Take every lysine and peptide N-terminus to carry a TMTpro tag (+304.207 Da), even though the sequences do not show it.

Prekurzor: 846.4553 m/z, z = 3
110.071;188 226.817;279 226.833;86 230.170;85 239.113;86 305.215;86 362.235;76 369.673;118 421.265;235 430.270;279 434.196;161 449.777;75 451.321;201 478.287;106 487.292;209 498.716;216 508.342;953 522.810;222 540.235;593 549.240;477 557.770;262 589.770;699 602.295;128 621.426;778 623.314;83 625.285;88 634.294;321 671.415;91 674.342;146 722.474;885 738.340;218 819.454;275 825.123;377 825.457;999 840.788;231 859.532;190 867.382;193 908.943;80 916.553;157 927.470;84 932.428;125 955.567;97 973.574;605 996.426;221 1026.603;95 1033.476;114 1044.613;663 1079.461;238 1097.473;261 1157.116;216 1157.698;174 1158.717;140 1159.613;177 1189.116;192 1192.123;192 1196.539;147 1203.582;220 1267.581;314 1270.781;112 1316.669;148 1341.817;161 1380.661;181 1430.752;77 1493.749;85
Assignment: GM[Oxidation]NDEETVALIAGGHTLGK (very high)
Monoisotopic mass: 2536.3452 Da
Backbone bonds with an ion: 17 of 18
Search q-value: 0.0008
Observed mass: 2536.344 Da
Stretches of unproven order: M2-N3
Annotated peaks: {"imm H": 110.071, "HT internal": 239.113, "tag ion": 305.215, "b1": 362.235, "y5-H2O 2+": 421.265, "y5 2+": 430.270, "y6-H2O 2+": 449.777, "y1": 451.321, "y7-H2O 2+": 478.287, "y7 2+": 487.292, "y2": 508.342, "y8 2+": 522.810, "y3": 621.426, "b3": 623.314, "y11 2+": 671.415, "b4-CH4SO": 674.342, "y4": 722.474, "b4": 738.340, "prec-CH4SO 3+": 825.123, "prec-CH4SO 3+ isotope": 825.457, "prec-NH3 3+": 840.788, "y5": 859.532, "b5": 867.382, "y6": 916.553, "b6-CH4SO": 932.428, "y7-H2O": 955.567, "y7": 973.574, "b6": 996.426, "y8-H2O": 1026.603, "b7-CH4SO": 1033.476, "y8": 1044.613, "b7-H2O": 1079.461, "b7": 1097.473, "y9": 1157.698, "b8": 1196.539, "b9-CH4SO": 1203.582, "b9": 1267.581, "y10": 1270.781, "b10-CH4SO": 1316.669, "y11": 1341.817, "b10": 1380.661, "b11": 1493.749}

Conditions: The enzyme used for digestion was trypsin. The spectra were recorded on Orbitrap Fusion Lumos.